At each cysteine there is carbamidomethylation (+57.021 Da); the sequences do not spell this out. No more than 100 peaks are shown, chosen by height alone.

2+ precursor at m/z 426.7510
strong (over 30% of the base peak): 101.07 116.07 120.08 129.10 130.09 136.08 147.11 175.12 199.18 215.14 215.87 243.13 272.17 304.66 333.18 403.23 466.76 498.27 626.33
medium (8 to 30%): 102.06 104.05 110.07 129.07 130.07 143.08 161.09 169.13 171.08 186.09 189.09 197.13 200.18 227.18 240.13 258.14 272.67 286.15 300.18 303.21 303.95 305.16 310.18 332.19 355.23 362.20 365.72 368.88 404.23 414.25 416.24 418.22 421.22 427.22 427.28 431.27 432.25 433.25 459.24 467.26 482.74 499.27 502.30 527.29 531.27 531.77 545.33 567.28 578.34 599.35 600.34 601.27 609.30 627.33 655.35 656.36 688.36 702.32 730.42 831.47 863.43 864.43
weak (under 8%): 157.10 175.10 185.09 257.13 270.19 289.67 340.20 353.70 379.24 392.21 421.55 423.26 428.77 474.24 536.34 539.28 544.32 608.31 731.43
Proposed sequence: LIQPEPR
Confidence: 0.80
Peak annotations: {"101.07": "Imm-Q", "102.06": "Imm-E", "175.12": "y1", "199.18": "a2", "200.18": "a2 13C", "227.18": "b2", "272.17": "y2", "304.66": "y5-18^2", "305.16": "y5-18^2 13C", "355.23": "b3", "498.27": "y4", "499.27": "y4 13C", "608.31": "y5-18", "609.30": "y5-17", "626.33": "y5", "627.33": "y5 13C"}

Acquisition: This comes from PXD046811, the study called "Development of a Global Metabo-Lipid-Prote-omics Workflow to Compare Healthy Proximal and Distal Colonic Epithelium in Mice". The specimen is from Mus musculus. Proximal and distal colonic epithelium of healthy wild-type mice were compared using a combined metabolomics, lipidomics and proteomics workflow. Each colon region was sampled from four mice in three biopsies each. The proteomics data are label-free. Experimental condition: genotype: wild type; health: healthy. Cleaved with trypsin. Acquired on Q Exactive HF-X with HCD.